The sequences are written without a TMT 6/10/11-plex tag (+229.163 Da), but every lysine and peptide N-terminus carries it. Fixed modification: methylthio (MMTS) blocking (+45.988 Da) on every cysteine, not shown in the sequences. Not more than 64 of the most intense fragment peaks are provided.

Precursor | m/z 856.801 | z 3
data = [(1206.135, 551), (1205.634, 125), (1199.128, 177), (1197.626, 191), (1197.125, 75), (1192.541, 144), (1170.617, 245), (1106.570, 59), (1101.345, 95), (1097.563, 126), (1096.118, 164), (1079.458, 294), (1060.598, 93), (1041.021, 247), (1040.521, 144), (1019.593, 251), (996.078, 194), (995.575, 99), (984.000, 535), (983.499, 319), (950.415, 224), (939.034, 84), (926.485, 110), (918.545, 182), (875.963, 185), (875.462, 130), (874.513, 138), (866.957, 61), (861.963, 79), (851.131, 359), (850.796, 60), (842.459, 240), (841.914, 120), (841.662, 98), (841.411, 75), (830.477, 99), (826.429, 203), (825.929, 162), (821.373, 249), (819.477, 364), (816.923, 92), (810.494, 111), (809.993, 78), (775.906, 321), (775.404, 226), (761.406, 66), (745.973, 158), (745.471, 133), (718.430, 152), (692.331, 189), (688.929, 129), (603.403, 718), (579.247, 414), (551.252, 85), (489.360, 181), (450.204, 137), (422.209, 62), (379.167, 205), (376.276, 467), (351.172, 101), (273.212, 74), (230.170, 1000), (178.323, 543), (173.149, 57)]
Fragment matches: {"230.170": "whole tag", "351.172": "a1+", "376.276": "y1+", "379.167": "b1+", "422.209": "a2+", "450.204": "b2+", "489.360": "y2+", "551.252": "a3+", "579.247": "b3+", "603.403": "y3+", "688.929": "y8++", "692.331": "b4+", "718.430": "y4+", "745.471": "y9++", "745.973": "y9++ iso1", "775.404": "b9++", "775.906": "b9++ iso1", "809.993": "y10++", "810.494": "y10++ iso1", "816.923": "b10-H2O++", "819.477": "y5+", "821.373": "b5+", "825.929": "b10++", "826.429": "b10++ iso1", "850.796": "prec-H2O+++", "851.131": "prec-NH3+++", "874.513": "y11++", "875.462": "b11++", "875.963": "b11++ iso1", "918.545": "y6+", "939.034": "y12++", "950.415": "b6+", "983.499": "b13++", "984.000": "b13++ iso1", "995.575": "y13++", "996.078": "y13++ iso1", "1019.593": "y7+", "1040.521": "b14++", "1041.021": "b14++ iso1", "1079.458": "b7+", "1192.541": "b8+"}
Putative IDs:
1. CAELEEELKTVTN(deam)NLK	99%
Elemental formula: C102[13C]12H193N22[15N]3O36S2
Share of listed intensity explained: 73%
Bond coverage: 15 of 15
Protein: Tropomyosin alpha-1 chain (Tpm1, P58771)
Location: 190-205
Observed mass: 2567.381 Da
Residues whose order the peaks leave open: none

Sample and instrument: Species of origin: Mus musculus. Sample conditions: strain: C57BL/6J; material: quadriceps muscle; extract: TiO2 phosphopeptide enrichment (acetyl-lysine flow-through); sex: male; mixed groups: young, aged, aged + Corylin, pooled reference. Enzyme used for proteolysis: trypsin. The mass spectrometer used for acquisition was Orbitrap Fusion Lumos.